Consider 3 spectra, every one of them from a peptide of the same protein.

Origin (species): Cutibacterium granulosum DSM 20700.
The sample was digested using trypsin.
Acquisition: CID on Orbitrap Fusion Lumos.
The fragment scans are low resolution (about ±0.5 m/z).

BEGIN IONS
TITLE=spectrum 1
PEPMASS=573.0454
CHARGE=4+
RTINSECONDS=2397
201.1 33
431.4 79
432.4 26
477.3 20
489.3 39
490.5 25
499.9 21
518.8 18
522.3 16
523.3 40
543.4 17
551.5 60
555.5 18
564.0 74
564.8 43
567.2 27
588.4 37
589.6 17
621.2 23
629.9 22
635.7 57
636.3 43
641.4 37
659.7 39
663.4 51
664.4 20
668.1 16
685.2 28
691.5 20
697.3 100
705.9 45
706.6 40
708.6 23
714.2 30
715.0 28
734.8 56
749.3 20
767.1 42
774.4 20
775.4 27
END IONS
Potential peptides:
1. AELAHVTAADALKHPTWNMGR, almost certain
Interpreted peaks:
201.1  b2
431.4  b13³⁺ or y7²⁺
477.3  y4
499.9  y8²⁺ or y13³⁺
522.3  b5
523.3  y14³⁺
543.4  b16³⁺
564.0  y9²⁺
621.2  b6
659.7  y18³⁺
663.4  y5
664.4  y5 isotope
697.3  y19³⁺
705.9  b20³⁺ or b14-H2O²⁺
749.3  y13²⁺
775.4  b8-H2O or y14-H2O²⁺

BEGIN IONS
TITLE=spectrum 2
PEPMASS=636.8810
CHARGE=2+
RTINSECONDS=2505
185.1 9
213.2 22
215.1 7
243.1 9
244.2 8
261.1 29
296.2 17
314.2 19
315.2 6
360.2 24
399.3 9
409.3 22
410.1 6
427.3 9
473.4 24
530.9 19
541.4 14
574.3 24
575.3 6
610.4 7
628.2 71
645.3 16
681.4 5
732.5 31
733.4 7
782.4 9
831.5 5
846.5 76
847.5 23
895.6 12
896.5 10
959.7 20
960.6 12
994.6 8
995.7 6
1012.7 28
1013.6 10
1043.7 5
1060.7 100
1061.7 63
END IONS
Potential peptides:
1. VITINSATLVNK, almost certain
Interpreted peaks:
185.1  a2
213.2  b2
243.1  y2-H2O
261.1  y2
296.2  b3-H2O
314.2  b3
360.2  y3
399.3  a4
409.3  b4-H2O
410.1  b4-H2O isotope
427.3  b4
473.4  y4
530.9  y10²⁺
541.4  b5
574.3  y5
575.3  y5 isotope
610.4  b6-H2O
628.2  parent-H2O²⁺
645.3  y6
681.4  b7-H2O
732.5  y7
733.4  y7 isotope
782.4  b8-H2O
846.5  y8
847.5  y8 isotope
895.6  b9-H2O
959.7  y9
960.6  y9 isotope
994.6  b10-H2O
1012.7  b10
1013.6  b10 isotope
1043.7  y10-NH3
1060.7  y10
1061.7  y10 isotope

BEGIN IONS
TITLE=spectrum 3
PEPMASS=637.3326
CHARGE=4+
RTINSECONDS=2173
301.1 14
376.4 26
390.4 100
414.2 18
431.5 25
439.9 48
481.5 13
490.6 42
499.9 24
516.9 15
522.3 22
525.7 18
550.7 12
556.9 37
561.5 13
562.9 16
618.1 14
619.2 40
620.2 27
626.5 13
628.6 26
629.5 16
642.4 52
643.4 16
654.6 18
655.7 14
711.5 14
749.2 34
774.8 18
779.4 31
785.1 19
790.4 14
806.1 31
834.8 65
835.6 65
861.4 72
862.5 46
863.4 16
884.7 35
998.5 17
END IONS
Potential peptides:
1. TRAELAHVTAADALKHPTWNMGR, almost certain
Interpreted peaks:
301.1  a3
390.4  b7²⁺
439.9  b8²⁺
490.6  b9²⁺
499.9  y8²⁺ or y13³⁺
561.5  b11²⁺
562.9  b16³⁺
619.2  b12²⁺
642.4  b6
643.4  b6 isotope
654.6  b13²⁺
749.2  y13²⁺
774.8  b15²⁺
779.4  b7
834.8  y15²⁺
861.4  y7
862.5  y7 isotope
884.7  y16²⁺
998.5  y8

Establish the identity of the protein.
1-deoxy-D-xylulose 5-phosphate reductoisomerase (dxr, U1F937).

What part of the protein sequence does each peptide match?
TRAELAHVTAADALKHPTWNMGR (189-211), AELAHVTAADALKHPTWNMGR (191-211), VITINSATLVNK (212-223).

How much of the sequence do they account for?
Out of 400 residues, 35; that is 9%.